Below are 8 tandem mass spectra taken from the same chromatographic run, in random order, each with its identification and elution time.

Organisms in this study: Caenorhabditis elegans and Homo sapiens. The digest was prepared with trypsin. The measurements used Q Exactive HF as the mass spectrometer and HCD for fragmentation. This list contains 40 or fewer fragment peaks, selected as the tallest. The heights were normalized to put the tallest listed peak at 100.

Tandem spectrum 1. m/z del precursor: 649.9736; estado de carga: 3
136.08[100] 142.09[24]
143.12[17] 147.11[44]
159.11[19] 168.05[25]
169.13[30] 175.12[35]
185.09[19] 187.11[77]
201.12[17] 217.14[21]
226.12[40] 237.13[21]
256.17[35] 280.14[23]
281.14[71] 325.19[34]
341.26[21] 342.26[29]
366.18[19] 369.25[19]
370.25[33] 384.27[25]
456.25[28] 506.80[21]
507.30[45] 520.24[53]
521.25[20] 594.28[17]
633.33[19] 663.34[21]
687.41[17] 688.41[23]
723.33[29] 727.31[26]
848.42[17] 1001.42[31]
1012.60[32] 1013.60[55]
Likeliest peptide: VHELDEYDVSQLPM[Oxidation]EK
Confidence in the match: 99%
Identified fragments: 147.11 [y1], 520.24 [y4], 633.33 [y5], 848.42 [y7], 237.13 [b2], 366.18 [b3], 594.28 [b5], 723.33 [b6], 1001.42 [b8], 456.25 [y4-64], 136.08 [immonium Y]
Eluted at 88.1 min

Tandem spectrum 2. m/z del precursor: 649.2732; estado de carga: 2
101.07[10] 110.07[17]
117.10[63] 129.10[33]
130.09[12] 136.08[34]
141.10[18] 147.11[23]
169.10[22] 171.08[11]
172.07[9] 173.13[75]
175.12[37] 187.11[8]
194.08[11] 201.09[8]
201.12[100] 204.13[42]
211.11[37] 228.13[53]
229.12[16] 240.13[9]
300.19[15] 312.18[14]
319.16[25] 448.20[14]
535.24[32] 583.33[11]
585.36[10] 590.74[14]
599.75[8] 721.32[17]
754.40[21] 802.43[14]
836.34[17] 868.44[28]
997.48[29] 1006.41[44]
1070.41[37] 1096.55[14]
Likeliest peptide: VQSM[Oxidation]DWSEDGK
Confidence in the match: 99%
Identified fragments: 147.11 [y1], 204.13 [y2], 319.16 [y3], 448.20 [y4], 535.24 [y5], 721.32 [y6], 836.34 [y7], 1070.41 [y9], 228.13 [b2], 129.10 [y1-18], 130.09 [y1-17], 187.11 [y2-17], 1006.41 [y9-64], 590.74 [y10-18^2+], 211.11 [b2-17], 101.07 [immonium Q]
Eluted at 33.4 min

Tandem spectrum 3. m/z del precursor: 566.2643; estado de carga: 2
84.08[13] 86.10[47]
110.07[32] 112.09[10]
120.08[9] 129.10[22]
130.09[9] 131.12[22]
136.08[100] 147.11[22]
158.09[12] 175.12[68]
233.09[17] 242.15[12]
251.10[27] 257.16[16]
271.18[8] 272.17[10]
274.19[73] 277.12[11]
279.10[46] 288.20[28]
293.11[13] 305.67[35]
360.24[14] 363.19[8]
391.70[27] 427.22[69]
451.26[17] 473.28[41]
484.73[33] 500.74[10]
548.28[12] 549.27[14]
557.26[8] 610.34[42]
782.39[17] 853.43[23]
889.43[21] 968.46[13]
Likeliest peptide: YDAGDHGLQR
Confidence in the match: 98%
Identified fragments: 175.12 [y1], 473.28 [y4], 610.34 [y5], 305.67 [y5^2+], 363.19 [y6^2+], 782.39 [y7], 391.70 [y7^2+], 853.43 [y8], 427.22 [y8^2+], 968.46 [y9], 484.73 [y9^2+], 279.10 [b2], 158.09 [y1-17], 251.10 [a2], 557.26 [parent-18^2+], 242.15 [internal LQ], 86.10 [immonium L/I], 110.07 [immonium H], 112.09 [immonium R-17], 136.08 [immonium Y]
Eluted at 22.7 min

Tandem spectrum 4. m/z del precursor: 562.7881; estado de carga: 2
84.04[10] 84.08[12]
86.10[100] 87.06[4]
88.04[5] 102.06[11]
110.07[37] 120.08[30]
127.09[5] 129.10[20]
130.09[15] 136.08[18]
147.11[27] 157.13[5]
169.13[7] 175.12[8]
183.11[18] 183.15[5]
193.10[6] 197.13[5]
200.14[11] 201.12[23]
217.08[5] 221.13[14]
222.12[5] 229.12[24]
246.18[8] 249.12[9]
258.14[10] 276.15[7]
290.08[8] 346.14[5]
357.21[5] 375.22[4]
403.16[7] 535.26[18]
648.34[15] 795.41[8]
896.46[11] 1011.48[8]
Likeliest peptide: LDTFLC[Carbamidomethyl]EVK
Confidence in the match: 99%
Identified fragments: 147.11 [y1], 246.18 [y2], 375.22 [y3], 535.26 [y4], 648.34 [y5], 795.41 [y6], 896.46 [y7], 1011.48 [y8], 229.12 [b2], 129.10 [y1-18], 130.09 [y1-17], 357.21 [y3-18], 201.12 [a2], 217.08 [internal DT], 221.13 [internal TF-28], 249.12 [internal TF], 290.08 [internal C[Carbamidomethyl]E], 403.16 [internal LC[Carbamidomethyl]E], 84.04 [immonium E-18], 84.08 [immonium K-17], 86.10 [immonium L/I], 88.04 [immonium D], 102.06 [immonium E], 120.08 [immonium F]
Eluted at 99.8 min

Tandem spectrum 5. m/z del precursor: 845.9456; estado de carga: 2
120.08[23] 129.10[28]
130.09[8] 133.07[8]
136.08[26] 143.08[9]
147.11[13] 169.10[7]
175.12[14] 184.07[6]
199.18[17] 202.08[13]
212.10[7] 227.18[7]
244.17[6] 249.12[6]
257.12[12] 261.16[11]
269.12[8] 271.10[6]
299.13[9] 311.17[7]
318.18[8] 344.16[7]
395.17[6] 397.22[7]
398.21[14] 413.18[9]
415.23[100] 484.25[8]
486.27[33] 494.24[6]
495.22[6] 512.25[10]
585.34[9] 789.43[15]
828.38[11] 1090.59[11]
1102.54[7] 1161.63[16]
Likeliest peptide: AANSSVASTLGFVAPGNK
Confidence in the match: 99%
Identified fragments: 147.11 [y1], 261.16 [y2], 318.18 [y3], 415.23 [y4], 486.27 [y5], 585.34 [y6], 789.43 [y8], 1090.59 [y11], 1161.63 [y12], 143.08 [b2], 257.12 [b3], 344.16 [b4], 129.10 [y1-18], 130.09 [y1-17], 397.22 [y4-18], 398.21 [y4-17], 413.18 [b5-18], 512.25 [b6-18], 169.10 [internal AP], 184.07 [internal NS-18], 202.08 [internal NS], 269.12 [internal PGN], 120.08 [immonium F]
Eluted at 108.1 min

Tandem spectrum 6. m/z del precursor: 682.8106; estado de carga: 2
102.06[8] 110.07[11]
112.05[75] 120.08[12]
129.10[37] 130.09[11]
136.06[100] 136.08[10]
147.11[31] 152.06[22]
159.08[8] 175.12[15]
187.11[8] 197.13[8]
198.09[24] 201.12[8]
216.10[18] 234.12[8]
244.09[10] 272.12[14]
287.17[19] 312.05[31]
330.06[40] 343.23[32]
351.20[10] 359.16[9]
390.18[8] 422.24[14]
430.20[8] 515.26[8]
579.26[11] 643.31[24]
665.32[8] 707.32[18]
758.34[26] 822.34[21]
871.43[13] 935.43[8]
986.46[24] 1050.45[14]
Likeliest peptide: ASGVDIDGAGAEM[Oxidation]R
Confidence in the match: 99%
Identified fragments: 175.12 [y1], 579.26 [y5], 707.32 [y7], 822.34 [y8], 935.43 [y9], 1050.45 [y10], 159.08 [b2], 216.10 [b3], 430.20 [b5], 515.26 [y5-64], 643.31 [y7-64], 758.34 [y8-64], 871.43 [y9-64], 986.46 [y10-64], 198.09 [b3-18], 102.06 [immonium E]
Eluted at 46.7 min

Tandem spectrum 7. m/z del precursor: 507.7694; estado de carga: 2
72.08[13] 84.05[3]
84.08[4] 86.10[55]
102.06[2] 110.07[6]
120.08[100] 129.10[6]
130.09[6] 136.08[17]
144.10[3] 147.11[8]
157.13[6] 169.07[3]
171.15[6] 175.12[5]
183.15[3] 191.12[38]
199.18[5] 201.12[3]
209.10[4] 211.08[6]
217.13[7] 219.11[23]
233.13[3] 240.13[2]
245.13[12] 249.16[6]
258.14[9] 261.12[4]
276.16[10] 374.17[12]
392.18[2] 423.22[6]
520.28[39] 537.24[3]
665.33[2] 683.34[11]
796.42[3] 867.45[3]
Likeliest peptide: FAIYPFEK
Confidence in the match: 99%
Identified fragments: 147.11 [y1], 276.16 [y2], 423.22 [y3], 520.28 [y4], 683.34 [y5], 796.42 [y6], 867.45 [y7], 219.11 [b2], 129.10 [y1-18], 130.09 [y1-17], 258.14 [y2-18], 665.33 [y5-18], 191.12 [a2], 217.13 [internal PF-28], 233.13 [internal YP-28], 245.13 [internal PF], 261.12 [internal YP], 374.17 [internal PFE], 537.24 [internal YPFE], 84.05 [immonium E-18], 84.08 [immonium K-17], 86.10 [immonium L/I], 102.06 [immonium E], 120.08 [immonium F], 136.08 [immonium Y]
Eluted at 120.6 min

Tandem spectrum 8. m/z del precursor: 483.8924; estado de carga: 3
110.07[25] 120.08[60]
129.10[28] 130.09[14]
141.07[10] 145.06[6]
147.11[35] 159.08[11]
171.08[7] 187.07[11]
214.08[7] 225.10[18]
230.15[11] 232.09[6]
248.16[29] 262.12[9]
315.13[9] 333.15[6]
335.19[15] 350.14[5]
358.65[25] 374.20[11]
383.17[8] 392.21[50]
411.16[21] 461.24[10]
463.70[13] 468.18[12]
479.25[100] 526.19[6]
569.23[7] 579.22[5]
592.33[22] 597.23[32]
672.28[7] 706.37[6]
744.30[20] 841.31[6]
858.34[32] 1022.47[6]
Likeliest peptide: ADSHGEFNLSGSTK
Confidence in the match: 99%
Identified fragments: 147.11 [y1], 248.16 [y2], 335.19 [y3], 392.21 [y4], 479.25 [y5], 592.33 [y6], 706.37 [y7], 187.07 [b2], 411.16 [b4], 468.18 [b5], 597.23 [b6], 744.30 [b7], 858.34 [b8], 129.10 [y1-18], 130.09 [y1-17], 230.15 [y2-18], 374.20 [y4-18], 461.24 [y5-18], 1022.47 [y10-17], 579.22 [b6-18], 841.31 [b8-17], 159.08 [a2], 383.17 [a4], 569.23 [a6], 145.06 [internal SG], 214.08 [internal SGS-18], 225.10 [internal SH], 232.09 [internal SGS], 262.12 [internal FN], 110.07 [immonium H], 120.08 [immonium F]
Eluted at 42.2 min